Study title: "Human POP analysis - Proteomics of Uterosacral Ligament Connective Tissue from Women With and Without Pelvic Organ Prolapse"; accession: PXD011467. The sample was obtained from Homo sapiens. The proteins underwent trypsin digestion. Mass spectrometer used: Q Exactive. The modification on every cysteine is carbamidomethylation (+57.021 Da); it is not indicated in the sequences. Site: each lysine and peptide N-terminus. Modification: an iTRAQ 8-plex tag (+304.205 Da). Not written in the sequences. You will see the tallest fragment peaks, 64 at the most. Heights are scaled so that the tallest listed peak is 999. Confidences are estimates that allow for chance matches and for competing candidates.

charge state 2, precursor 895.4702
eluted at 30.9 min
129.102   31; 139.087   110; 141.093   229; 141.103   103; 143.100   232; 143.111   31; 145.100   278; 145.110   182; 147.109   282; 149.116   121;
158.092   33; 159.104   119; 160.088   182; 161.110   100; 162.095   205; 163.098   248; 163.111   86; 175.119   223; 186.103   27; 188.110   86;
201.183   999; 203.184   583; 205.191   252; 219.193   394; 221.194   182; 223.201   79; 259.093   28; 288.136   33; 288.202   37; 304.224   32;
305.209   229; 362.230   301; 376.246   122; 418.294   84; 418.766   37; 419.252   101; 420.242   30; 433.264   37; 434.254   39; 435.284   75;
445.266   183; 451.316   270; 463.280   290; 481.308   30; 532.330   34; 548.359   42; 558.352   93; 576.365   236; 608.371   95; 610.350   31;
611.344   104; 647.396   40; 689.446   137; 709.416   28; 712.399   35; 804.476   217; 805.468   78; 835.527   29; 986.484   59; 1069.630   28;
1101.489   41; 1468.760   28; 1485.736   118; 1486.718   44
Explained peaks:
m/z 451.32: y(1) +K
m/z 611.34: y(2) +C
m/z 712.40: y(3) +T
m/z 986.48: y(5) +CN
m/z 1101.49: y(6) +D
m/z 362.23: b(1) +G
m/z 463.28: b(2) +T
m/z 576.37: b(3) +I
m/z 689.45: b(4) +L
m/z 804.48: b(5) +D
m/z 445.27: b(2)-H2O
m/z 558.35: b(3)-H2O
m/z 435.28: a(2)
m/z 305.21: tag ion
Assignment: GTILDCNTCK
Match probability: 0.99
Theoretical neutral mass: 1788.9324 Da | Cleavages seen: 8 of 9 | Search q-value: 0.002 | Protein: Integrin alpha-1 (ITGA1, P56199) | Taxon: Homo sapiens | Order not shown by the fragments: C6-N7